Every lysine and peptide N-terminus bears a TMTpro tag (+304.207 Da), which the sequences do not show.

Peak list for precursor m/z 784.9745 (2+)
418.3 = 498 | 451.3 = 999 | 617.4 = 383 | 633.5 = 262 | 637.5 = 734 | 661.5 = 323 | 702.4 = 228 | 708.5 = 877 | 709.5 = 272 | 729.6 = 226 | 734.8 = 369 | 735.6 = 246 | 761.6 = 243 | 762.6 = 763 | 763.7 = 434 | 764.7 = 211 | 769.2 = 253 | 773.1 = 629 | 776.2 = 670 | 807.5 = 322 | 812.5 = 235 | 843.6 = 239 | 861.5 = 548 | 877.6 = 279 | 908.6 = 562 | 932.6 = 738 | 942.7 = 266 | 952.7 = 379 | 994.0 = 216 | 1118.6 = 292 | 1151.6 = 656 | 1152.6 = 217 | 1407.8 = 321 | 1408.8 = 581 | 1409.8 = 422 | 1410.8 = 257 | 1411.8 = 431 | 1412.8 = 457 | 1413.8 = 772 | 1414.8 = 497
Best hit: LGWTVAWK (confidence 0.99)
Chemical formula: C64[13C]14H119N13[15N]4O16 | Theoretical neutral mass: 1567.9372 Da | Precursor mass error: -1.7 ppm | Bonds covered: 6 of 7 | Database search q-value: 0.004 | Organism: Streptomyces avidinii | Peptide ends: one end was not made by the enzyme
Ions assigned: y1 (451.3) | y2 (637.5) | y3 (708.5) | y4 (807.5) | y5 (908.6) | y7 (1151.6) | b1 (418.3) | b3 (661.5) | b4 (762.6) | b5 (861.5) | b6 (932.6) | b7 (1118.6) | b5-H2O (843.6) | a3 (633.5) | p-H2O²⁺ (776.2) | y3 M+1 (709.5) | b4 M+1 (763.7) | y7 M+1 (1152.6)

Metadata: The sample is from Homo sapiens. The sample: strain: HEK293T; material: cultured cells; extract: AHA-labelled newly synthesized proteins, streptavidin enrichment. The proteins had been digested by trypsin. Instrument = Orbitrap Fusion Lumos; fragmentation = CID. Fragments were measured at unit resolution, so match them within 0.5 m/z.